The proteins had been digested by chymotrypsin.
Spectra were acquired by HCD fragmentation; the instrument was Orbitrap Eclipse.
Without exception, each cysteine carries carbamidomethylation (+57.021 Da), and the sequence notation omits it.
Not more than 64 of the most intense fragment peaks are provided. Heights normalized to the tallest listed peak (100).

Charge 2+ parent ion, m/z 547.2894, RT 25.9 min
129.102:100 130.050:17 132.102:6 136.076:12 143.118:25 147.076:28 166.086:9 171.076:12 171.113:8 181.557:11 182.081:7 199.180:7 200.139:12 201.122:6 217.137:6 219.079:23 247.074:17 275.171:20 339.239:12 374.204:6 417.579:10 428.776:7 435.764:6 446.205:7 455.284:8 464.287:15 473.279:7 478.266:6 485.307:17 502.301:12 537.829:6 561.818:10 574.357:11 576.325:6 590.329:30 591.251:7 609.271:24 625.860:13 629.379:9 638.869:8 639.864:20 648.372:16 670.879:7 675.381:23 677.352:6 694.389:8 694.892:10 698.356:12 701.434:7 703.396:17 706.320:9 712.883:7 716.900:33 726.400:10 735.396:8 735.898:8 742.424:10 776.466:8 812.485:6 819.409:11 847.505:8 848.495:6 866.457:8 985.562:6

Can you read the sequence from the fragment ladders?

Precursor m/z 547.2894 at 2+ works out to 1092.564 Da neutral mass.

Reading from the C-terminal end, the y series starts at water plus a proton (19.018):
y1 147.076: +128.058 = Q
y2 275.171: +128.095 = K
y4 485.307: +210.136 = maybe L/I + P; order not shown
y5 648.372: +163.065 = Y
y6 776.466: +128.094 = K
y7 847.505: +71.039 = A
Taking the last y ion from MH+ leaves 246.07 = maybe D + M; order not shown

b series, read from the N-terminus, beginning at a proton (1.007):
b2 247.074: +246.067 = maybe D + M; order not shown
b4 446.205: +199.131 = maybe A + K; order not shown
b5 609.271: +163.066 = Y
b6 706.320: +97.049 = P
b7 819.409: +113.089 = L/I
Last b ion to MH+ minus water: 256.15 = maybe K + Q; order not shown

These steps get as far as <246.067>AKYPLKQ, leaving the gaps open. Any L could be I.

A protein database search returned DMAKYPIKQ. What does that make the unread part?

The gap of 246.067 is DM, calculated 246.067.
Peptide mass: 1092.564 Da (calculated).

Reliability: 99%
Assigned peaks: y1 at 147.076 | y2 at 275.171 | y4 at 485.307 | y5 at 648.372 | y6 at 776.466 | y7 at 847.505 | b2 at 247.074 | b4 at 446.205 | b5 at 609.271 | b6 at 706.320 | b7 at 819.409 | y1-NH3 at 130.050 | b5-H2O at 591.251 | a2 at 219.079 | int PIK at 339.239 | int YPI at 374.204 | int KYPI at 502.301 | imm Y at 136.076